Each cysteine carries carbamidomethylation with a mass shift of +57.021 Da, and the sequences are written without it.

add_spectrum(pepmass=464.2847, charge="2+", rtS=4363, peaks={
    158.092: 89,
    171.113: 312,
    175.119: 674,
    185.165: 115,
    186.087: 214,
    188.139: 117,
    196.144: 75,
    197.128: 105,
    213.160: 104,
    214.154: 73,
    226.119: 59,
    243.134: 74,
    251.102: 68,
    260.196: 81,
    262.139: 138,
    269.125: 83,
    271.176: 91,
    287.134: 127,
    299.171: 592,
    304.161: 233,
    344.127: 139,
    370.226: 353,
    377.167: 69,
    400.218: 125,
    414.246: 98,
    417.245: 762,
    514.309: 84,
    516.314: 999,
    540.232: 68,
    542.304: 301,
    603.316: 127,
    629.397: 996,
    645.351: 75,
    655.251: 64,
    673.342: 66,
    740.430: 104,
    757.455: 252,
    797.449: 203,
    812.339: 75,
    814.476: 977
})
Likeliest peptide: LGQLVLER
Match confidence: secure, 99%
Also possible: -
Chemical formula: C41H74N12O12
Share of listed intensity explained: 79%
Backbone bonds with an ion: 7 of 7
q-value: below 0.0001
Source protein: Aldehyde dehydrogenase family protein (SPO0097, Q5LWQ0)
Location: 79-86
Neutral mass: 926.555 Da
Labelled peaks:
158.092 y1-NH3
171.113 b2
175.119 y1
185.165 internal-LV-CO
186.087 internal-GQ
213.160 internal-LV
243.134 internal-LE
271.176 a3
287.134 y2-NH3
299.171 b3
304.161 y2
370.226 y6-H2O++
400.218 y3-NH3
417.245 y3
516.314 y4
629.397 y5
740.430 y6-NH3
757.455 y6
797.449 y7-NH3
814.476 y7

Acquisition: Species in the dataset: Alteromonas macleodii and Ruegeria pomeroyi DSS-3. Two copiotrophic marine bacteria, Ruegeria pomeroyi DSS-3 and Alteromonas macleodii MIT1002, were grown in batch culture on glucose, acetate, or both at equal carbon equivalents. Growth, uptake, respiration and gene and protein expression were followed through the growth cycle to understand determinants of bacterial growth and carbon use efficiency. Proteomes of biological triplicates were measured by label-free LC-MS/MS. Protein extracts, tryptic digest; trap and C18 Reprosil-Gold nanoLC column, 190 min formic acid/acetonitrile gradient; Orbitrap Fusion, orbitrap MS1 at 240000 resolution, data-dependent ion-trap MS/MS, label-free. Experimental condition: strain: DSS-3; material: cells; medium: acetate. Digestion enzyme: trypsin. Note that the instrument was Orbitrap Fusion.